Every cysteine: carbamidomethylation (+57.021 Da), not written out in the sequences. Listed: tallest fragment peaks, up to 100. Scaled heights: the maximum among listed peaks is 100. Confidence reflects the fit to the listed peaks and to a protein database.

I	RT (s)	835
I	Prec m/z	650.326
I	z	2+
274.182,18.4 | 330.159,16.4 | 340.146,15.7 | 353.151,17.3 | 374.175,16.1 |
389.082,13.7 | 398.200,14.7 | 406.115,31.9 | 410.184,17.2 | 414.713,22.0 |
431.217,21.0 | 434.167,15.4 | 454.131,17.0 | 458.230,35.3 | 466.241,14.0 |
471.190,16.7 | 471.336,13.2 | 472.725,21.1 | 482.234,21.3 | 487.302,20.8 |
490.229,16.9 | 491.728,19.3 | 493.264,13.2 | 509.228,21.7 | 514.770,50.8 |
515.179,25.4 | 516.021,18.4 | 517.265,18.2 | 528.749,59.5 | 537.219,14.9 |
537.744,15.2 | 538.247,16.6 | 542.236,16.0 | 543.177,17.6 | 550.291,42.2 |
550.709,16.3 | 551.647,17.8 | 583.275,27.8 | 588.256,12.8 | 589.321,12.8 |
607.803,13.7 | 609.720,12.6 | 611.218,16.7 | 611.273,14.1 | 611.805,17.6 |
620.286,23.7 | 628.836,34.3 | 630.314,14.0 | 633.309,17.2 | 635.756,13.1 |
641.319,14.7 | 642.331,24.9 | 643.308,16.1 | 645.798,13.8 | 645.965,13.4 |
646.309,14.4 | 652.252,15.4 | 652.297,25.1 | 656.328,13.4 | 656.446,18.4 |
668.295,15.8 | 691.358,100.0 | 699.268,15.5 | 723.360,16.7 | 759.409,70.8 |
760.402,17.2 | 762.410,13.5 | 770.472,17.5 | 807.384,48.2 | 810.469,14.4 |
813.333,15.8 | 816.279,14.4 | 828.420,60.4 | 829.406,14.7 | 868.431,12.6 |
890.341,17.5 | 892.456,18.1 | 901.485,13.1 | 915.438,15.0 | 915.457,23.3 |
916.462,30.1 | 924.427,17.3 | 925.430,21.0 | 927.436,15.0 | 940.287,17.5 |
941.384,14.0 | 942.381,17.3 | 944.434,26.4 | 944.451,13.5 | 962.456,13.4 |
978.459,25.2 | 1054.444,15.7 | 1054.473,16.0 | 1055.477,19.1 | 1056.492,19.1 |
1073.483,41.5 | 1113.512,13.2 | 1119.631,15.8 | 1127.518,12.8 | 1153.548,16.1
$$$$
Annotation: 807.384 y7, 944.451 y8 +H, 472.725 y8 2+, 1073.483 y9 +E, 493.264 b4, 723.360 b6 +ET, 925.430 b8 +MA, 1054.473 b9 +E, 1153.548 b10 +V, 1055.477 y9-H2O, 641.319 prec-H2O 2+
Best match: LLEHETMAEVK, probability 0.85
Modifications: none
Elemental formula: C56H94N14O19S
Intensity explained: 12%
Cleavages seen: 7 of 10
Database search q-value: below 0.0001
Measured neutral mass: 1298.637 Da
Termini: one end was not made by the enzyme
Order not shown by the fragments: E5-T6, M7-A8

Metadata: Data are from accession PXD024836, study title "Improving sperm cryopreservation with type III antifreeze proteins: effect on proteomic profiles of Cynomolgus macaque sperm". Sample details: organism: Macaca fascicularis; material: sperm. The proteins underwent trypsin digestion. Spectra were acquired on timsTOF Pro.